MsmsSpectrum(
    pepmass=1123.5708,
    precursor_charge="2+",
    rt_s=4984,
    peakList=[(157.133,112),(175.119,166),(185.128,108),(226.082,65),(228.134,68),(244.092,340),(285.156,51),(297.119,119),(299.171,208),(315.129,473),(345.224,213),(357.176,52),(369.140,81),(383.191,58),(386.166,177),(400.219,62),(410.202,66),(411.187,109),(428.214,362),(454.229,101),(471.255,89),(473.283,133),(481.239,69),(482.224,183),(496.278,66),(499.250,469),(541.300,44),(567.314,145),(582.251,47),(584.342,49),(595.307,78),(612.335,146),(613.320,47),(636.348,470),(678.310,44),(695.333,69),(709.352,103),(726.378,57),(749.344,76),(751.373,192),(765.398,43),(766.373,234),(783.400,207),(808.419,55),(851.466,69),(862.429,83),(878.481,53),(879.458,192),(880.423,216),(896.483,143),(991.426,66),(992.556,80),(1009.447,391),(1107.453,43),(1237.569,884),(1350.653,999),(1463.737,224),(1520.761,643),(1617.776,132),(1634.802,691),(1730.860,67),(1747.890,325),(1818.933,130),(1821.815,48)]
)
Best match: AINEALNGLLIDEEDYQGLR 99%
PTMs: none
Monoisotopic mass: 2245.1226 Da
Mass error: +2.0 ppm
Intensity explained: 85%
Backbone bonds with an ion: 15 of 19
Species: Nasonia vitripennis
Measured neutral mass: 2245.127 Da
Order not shown by the fragments: A1-I2, I11-E13, G18-L19
Labelled peaks:
- y_1, 175.12
- y_3, 345.22
- y_4, 473.28
- y_5, 636.35
- y_6, 751.37
- y_7, 880.42
- y_10, 1237.57
- y_11, 1350.65
- y_12, 1463.74
- y_13, 1520.76
- y_14, 1634.80
- y_15, 1747.89
- y_16, 1818.93
- b_2, 185.13
- b_3, 299.17
- b_4, 428.21
- b_5, 499.25
- b_6, 612.34
- b_7, 726.38
- b_8, 783.40
- b_9, 896.48
- y_9-NH3, 1107.45
- y_14-NH3, 1617.78
- y_15-NH3, 1730.86
- b_4-H2O, 410.20
- b_4-NH3, 411.19
- b_5-H2O, 481.24
- b_5-NH3, 482.22
- b_6-NH3, 595.31
- b_7-NH3, 709.35
- b_8-NH3, 766.37
- b_9-H2O, 878.48
- b_9-NH3, 879.46
- a_2, 157.13
- a_4, 400.22
- a_5, 471.26
- a_6, 584.34
- internal NE-H2O, 226.08
- internal IN, 228.13
- internal NE, 244.09
- internal LNG, 285.16
- internal NEA-H2O, 297.12
- internal NEA, 315.13
- internal INE, 357.18

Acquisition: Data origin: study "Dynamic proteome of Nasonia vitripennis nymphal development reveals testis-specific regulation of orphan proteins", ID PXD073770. Species: Nasonia vitripennis. The proteins were cleaved with trypsin. Measured on Q Exactive HF.